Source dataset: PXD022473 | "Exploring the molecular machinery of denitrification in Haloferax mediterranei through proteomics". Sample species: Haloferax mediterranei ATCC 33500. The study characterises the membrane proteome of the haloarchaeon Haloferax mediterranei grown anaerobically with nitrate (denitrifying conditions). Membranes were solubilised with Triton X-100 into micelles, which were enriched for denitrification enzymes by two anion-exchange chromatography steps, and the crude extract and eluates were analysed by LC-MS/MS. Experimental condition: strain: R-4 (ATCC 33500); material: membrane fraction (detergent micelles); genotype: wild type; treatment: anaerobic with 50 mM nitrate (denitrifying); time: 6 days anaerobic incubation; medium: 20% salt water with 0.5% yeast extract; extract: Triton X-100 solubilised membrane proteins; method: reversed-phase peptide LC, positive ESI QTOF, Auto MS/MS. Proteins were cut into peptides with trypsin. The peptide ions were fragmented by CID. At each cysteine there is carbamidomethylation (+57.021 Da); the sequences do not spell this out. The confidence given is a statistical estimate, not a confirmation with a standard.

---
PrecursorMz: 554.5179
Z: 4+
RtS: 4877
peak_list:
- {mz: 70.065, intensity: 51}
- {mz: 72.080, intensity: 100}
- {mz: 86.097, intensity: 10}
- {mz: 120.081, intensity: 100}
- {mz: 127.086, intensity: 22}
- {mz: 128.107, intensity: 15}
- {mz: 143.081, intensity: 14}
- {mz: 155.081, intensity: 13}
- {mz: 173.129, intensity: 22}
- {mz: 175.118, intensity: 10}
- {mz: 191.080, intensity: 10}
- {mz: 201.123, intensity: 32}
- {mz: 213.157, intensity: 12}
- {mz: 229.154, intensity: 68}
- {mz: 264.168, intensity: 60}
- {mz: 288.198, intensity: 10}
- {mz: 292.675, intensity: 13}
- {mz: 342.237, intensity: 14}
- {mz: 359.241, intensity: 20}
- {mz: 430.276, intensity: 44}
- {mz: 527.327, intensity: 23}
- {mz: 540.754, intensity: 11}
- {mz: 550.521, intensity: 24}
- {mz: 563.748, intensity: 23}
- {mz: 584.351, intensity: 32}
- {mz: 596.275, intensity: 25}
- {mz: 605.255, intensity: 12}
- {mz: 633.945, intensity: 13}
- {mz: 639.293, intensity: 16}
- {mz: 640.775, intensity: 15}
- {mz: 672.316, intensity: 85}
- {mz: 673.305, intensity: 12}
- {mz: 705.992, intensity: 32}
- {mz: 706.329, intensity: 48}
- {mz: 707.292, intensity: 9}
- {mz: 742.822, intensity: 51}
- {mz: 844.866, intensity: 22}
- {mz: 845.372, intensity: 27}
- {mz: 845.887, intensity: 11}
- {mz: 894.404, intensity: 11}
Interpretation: VTVEVGTQANDGAFGFGPAAIR and a calcium ion in place of two protons (+37.947 Da), position not fixed by the fragments
Estimated confidence: uncertain, 40%
Alternative assignments: none in contention
Measured neutral mass: 2214.042 Da
Fragment annotation: 70.065 is imm P, 72.080 is imm V, 86.097 is imm L/I, 120.081 is imm F, 127.086 is internal-GP-CO, 143.081 is internal-AA, 155.081 is internal-GP, 173.129 is a2, 175.118 is y1, 201.123 is b2, 264.168 is y5 2+, 288.198 is y2, 292.675 is y6 2+, 359.241 is y3, 430.276 is y4, 527.327 is y5, 584.351 is y6